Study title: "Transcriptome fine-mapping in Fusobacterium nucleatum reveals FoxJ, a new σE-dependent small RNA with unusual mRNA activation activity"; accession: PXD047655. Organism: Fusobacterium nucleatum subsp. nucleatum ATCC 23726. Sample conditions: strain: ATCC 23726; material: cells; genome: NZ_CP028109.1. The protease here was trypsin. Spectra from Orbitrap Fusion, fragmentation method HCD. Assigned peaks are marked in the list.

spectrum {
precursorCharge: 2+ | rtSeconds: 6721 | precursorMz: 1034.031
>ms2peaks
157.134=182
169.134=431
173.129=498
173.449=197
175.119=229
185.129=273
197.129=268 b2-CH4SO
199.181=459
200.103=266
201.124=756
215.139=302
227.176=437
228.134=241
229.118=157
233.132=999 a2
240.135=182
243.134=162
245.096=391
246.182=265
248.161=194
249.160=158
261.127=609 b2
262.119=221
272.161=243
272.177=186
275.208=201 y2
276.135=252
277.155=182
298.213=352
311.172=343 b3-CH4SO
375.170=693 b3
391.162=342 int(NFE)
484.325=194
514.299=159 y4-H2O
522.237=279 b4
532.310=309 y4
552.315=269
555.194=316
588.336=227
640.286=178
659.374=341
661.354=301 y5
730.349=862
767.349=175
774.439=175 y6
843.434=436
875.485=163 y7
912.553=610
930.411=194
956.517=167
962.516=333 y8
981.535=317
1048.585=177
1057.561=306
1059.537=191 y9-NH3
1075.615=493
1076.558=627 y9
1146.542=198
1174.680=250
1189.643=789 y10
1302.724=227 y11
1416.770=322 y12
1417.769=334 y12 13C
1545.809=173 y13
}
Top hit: M(ox)INFENILNSTLEEQKK
Posterior probability: 99%
PTMs: oxidation on M1; Formula: C89H147N23O31S; Calculated mass: 2066.0354 Da; Share of listed intensity explained: 38%; Cleavages seen: 13 of 16; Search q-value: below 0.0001; Source protein: Pseudaminic acid synthase (pseI, D5RFF8); Species: Fusobacterium nucleatum